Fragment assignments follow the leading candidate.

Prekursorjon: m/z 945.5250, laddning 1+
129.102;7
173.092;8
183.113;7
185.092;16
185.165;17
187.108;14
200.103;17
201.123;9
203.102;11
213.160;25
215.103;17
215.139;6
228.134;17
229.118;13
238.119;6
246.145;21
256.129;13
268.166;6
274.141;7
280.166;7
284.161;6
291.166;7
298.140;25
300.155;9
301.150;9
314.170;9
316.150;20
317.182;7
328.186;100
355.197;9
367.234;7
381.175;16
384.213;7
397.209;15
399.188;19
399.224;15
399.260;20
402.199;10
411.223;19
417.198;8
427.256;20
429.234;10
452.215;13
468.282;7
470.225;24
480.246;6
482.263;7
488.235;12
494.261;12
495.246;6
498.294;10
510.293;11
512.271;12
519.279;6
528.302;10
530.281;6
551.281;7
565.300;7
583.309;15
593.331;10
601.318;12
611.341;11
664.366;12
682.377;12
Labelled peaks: 185.165 (a2), 213.160 (b2), 228.134 (y2-H2O), 246.145 (y2), 256.129 (int(TTA-H2O)), 274.141 (int(TTA)), 298.140 (int(DVT-H2O)), 301.150 (int(TAQ)), 314.170 (int(VDV)), 316.150 (int(DVT)), 317.182 (y3), 328.186 (b3), 399.260 (a4), 402.199 (int(TTAQ)), 417.198 (int(DVTT)), 427.256 (b4), 510.293 (b5-H2O), 519.279 (y5), 528.302 (b5), 601.318 (y6-NH3), 611.341 (b6-H2O), 682.377 (b7-H2O)
Putative peptide: LVDVTTAQV
Posterior probability: 99%
Next best: none found
Molecular formula: C41H72N10O15; Calculated monoisotopic mass: 944.5179 Da; Explained intensity: 47%; From protein: D-glutamate cyclase, mitochondrial (DGLUCY, Q7Z3D6); Observed mass: 944.518 Da; Residues the ladder does not order: L1-V2, Q8-V9

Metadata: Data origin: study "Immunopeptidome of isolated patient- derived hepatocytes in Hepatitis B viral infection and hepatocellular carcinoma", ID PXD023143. The sample derives from Homo sapiens. Recorded for this sample: extract: HLA-I bound peptides (immunoprecipitation). Sample preparation did not include digestion with a protease. Run on Orbitrap Fusion Lumos, fragmented with HCD.